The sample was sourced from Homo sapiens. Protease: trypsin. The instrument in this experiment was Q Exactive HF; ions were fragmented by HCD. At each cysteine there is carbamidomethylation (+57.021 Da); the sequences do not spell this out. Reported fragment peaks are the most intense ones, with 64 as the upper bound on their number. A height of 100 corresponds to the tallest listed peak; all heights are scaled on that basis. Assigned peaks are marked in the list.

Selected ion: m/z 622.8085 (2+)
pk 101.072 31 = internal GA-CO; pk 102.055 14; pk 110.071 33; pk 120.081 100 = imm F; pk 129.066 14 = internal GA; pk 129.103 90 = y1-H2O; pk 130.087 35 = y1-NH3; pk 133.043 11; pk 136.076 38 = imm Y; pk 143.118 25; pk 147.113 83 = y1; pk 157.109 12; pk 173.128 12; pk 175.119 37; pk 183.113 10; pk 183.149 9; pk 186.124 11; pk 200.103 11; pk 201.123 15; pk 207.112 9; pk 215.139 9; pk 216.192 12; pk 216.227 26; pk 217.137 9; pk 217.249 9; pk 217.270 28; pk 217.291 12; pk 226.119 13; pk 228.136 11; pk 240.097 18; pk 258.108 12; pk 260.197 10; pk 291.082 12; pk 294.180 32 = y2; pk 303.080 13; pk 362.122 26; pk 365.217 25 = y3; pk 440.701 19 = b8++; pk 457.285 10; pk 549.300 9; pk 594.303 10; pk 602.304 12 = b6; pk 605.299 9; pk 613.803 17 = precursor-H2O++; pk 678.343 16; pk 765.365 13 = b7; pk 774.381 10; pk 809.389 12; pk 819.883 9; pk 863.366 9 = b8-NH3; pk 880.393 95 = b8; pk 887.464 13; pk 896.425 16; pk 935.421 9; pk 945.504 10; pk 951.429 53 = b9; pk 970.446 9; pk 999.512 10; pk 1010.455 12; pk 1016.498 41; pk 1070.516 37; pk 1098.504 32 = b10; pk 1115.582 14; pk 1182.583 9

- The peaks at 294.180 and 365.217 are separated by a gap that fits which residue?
  The separation is 71.037, consistent with alanine (A) at residue mass 71.037.

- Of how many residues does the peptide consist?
  The peptide is 11 residues long.

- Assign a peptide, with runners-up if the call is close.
  RPGYGAYDAFK (confidence 99%)

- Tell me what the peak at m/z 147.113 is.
  m/z 147.113 is identified as y1, representing the last residue (K), charge 1+.

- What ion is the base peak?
  Ion imm F is the peak at m/z 120.081: the immonium ion of phenylalanine.